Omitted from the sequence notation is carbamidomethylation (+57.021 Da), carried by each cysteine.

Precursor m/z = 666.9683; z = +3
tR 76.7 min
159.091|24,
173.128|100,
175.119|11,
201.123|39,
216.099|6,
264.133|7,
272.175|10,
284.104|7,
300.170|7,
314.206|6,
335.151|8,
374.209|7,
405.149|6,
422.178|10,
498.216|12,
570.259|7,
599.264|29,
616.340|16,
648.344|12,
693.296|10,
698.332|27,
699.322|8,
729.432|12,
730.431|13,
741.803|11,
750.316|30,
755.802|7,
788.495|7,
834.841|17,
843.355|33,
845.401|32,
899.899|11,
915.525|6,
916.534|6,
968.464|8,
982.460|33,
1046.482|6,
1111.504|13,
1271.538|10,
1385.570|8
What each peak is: {"159.091": "imm W", "173.128": "a2", "175.119": "y1", "201.123": "b2", "272.175": "internal LW-CO", "300.170": "internal LW", "314.206": "b3", "335.151": "y2", "498.216": "y3", "599.264": "y4", "693.296": "y10++", "698.332": "y5", "741.803": "y11-NH3++", "750.316": "y11++", "834.841": "y12-NH3++", "843.355": "y12++", "845.401": "y6", "899.899": "y13++", "982.460": "y7", "1111.504": "y8", "1271.538": "y9", "1385.570": "y10"}
Proposed sequence: SLLWNNCEHFVTYCR, 99%
Molecular formula: C88H127N25O25S2
Precursor mass error: -2.3 ppm
Explained intensity: 76%
Bond coverage: 13 of 14
Protein's organism: Homo sapiens
Measured neutral mass: 1997.883 Da
Termini: one end was not made by the enzyme

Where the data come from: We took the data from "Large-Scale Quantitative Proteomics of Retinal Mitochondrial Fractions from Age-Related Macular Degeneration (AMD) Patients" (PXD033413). This one is from Homo sapiens. Sample conditions: material: retinal pigment epithelium, organelle-enriched fraction; clinical group: early AMD (Minnesota Grading System stage 2). Cleaved with trypsin. Spectrometer: Orbitrap Fusion Lumos.